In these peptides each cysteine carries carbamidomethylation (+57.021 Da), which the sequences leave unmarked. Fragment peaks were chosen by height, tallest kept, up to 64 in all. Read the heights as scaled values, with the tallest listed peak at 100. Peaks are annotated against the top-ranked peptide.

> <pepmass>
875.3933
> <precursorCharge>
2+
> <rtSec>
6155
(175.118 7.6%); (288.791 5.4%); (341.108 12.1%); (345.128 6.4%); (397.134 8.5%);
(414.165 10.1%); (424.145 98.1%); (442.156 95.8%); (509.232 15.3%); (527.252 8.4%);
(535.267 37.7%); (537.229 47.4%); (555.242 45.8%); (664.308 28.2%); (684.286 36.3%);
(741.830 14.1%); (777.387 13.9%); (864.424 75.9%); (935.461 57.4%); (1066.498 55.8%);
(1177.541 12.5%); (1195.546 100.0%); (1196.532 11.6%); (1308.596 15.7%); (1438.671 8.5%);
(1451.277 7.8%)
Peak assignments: y1 +R at 175.118, y4 +SCI at 535.267, y5 +E at 664.308, y6 +L at 777.387, y7 +S at 864.424, y8 +A at 935.461, y9 +M at 1066.498, y10 +E at 1195.546, b3 +[Gln->pyro-Glu]-QDN at 341.108, b4 +T at 442.156, b5 +I at 555.242, b6 +E at 684.286, y10-18 at 1177.541, b4-18 at 424.145, b5-18 at 537.229, a4 at 414.165
Peptide: [Gln->pyro-Glu]-QDNTIEMASLESCIR
Confidence in the match: 99%
Elemental formula: C70H116N20O28S2 | Error: +0.6 ppm | Cleavages seen: 10 of 14 | Observed mass: 1748.772 Da | Order not shown by the fragments: Q1-N3, S12-I14

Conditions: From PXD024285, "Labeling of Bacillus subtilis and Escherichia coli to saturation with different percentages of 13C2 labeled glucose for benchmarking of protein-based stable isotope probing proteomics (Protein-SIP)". The study covers Escherichia coli and Bacillus subtilis subsp. subtilis 6051-HGW. The protease here was trypsin. Recorded with HCD fragmentation (instrument: Q Exactive Plus).